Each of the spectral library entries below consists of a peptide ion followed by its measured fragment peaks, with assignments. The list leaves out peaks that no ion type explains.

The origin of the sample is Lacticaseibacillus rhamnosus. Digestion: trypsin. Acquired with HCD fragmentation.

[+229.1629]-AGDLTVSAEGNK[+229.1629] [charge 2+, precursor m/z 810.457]
230.170 89 whole tag
376.275 26 y1
473.257 100 b3
547.342 34 y3
586.340 28 b4
687.392 28 b5
786.457 44 b6
834.449 47 y6
933.518 39 y7
1034.577 26 y8
1147.652 30 y9
How sure: very high, 99%

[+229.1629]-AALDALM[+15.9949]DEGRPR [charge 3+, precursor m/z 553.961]
112.087 3 immonium R-NH3
175.119 9 y1
230.171 11 whole tag
243.151 7 y4(2+)
272.172 8 y2
307.672 21 y5(2+)
372.245 4 b2
485.331 3 b3
498.764 12 y9-CH4SO(2+)
530.765 7 y9(2+)
532.628 100 p-CH4SO(3+)
597.311 3 y5-NH3
600.356 22 b4
671.393 17 b5
712.340 5 y6-NH3
784.477 6 b6
812.402 4 y7-CH4SO
982.540 5 b8-CH4SO
How sure: very high, 99%

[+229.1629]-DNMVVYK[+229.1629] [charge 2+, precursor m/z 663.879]
136.076 8 immonium Y
230.170 100 whole tag
345.198 52 b1
376.276 48 y1
459.239 28 b2
539.339 65 y2
562.284 13 a3
590.282 58 b3
638.410 51 y3
654.872 18 p-H2O(2+)
655.367 47 p-NH3(2+)
661.351 10 a4
689.349 59 b4
737.476 25 y4
760.420 10 a5
788.418 64 b5
868.518 14 y5
951.479 19 b6
982.561 30 y6
How sure: very high, 99%

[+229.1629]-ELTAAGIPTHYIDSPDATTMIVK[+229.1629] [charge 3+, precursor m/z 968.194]
110.071 62 immonium H
136.075 2 immonium Y
171.112 3 internal GI
181.097 2 internal PT-H2O
199.108 4 internal PT
230.170 10 whole tag
273.135 5 internal HY-CO
284.123 2 internal PDA
301.129 6 internal HY
318.156 4 internal PTH-H2O
331.217 2 a1
336.166 9 internal PTH
359.212 8 b1
376.276 30 y1
385.171 2 internal PDAT
414.214 3 internal HYI
472.297 6 b2
475.344 24 y2
499.230 9 internal PTHY
529.240 4 internal HYID
573.345 7 b3
588.428 18 y3
601.841 21 b10-H2O(2+)
610.846 49 b10(2+)
612.314 5 internal PTHYI
617.262 3 internal PDATTM
644.382 10 b4
683.374 3 b11-H2O(2+)
692.377 44 b11(2+)
715.419 14 b5
719.468 14 y4
727.341 9 internal PTHYID
748.919 18 b12(2+)
772.440 58 b6
806.433 41 b13(2+)
820.517 14 y5
840.943 10 b14-H2O(2+)
849.947 15 b14(2+)
857.530 13 a7
885.524 100 b7
910.479 7 y14(2+)
921.564 13 y6
955.990 10 b16(2+)
962.189 8 p-H2O(3+)
991.503 5 b17(2+)
992.604 18 y7
1000.526 2 y16-H2O(2+)
1009.525 8 y16(2+)
1033.023 4 b18-H2O(2+)
1042.032 2 b18(2+)
1065.619 8 b9-H2O
1083.632 24 b9
1092.556 2 b19(2+)
1107.628 5 y8
1158.076 2 b20(2+)
1204.681 44 y9
1214.618 2 b21(2+)
1220.679 3 b10
1273.696 2 y10-H2O
1291.711 27 y10
1388.732 2 y11-H2O
1406.741 28 y11
1501.810 2 y12-H2O
1519.825 21 y12
1611.861 2 b13
1682.888 10 y13
How sure: very high, 99%

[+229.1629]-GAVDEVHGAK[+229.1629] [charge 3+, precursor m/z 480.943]
110.071 100 immonium H
167.093 1 internal HG-CO
195.088 8 internal HG
209.140 1 internal VH-CO
230.170 12 whole tag
237.134 4 internal VH
245.076 3 internal DE
321.200 61 y4(2+)
358.229 5 b2
366.178 1 internal EVH
370.734 5 y5(2+)
376.276 17 y1
426.249 2 y6-H2O(2+)
429.303 2 a3
435.257 1 y6(2+)
447.313 22 y2
457.297 8 b3
469.251 7 b7(2+)
497.760 6 b8(2+)
504.334 97 y3
572.324 38 b4
641.393 19 y4
673.372 13 a5
701.367 72 b5
740.462 2 y5
772.440 10 a6
782.423 1 b6-H2O
800.436 36 b6
How sure: high, 90%

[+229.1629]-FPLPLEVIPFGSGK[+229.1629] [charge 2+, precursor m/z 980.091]
211.145 7 internal PL
230.170 55 whole tag
340.188 9 internal PLE
349.244 28 a1
377.240 64 b1
439.256 11 internal PLEV
474.291 11 b2
550.328 6 internal PLPLE
552.338 6 internal PLEVI
559.382 12 a3
577.351 15 y4
587.376 39 b3
821.473 100 y6
926.556 19 b6
934.558 16 y7
1025.625 19 b7
1033.623 10 y8
1138.703 17 b8
1162.672 8 y9
1372.801 19 y11
1373.815 27 y11 iso1
1582.941 16 y13
1583.953 26 y13 iso1
How sure: very high, 99%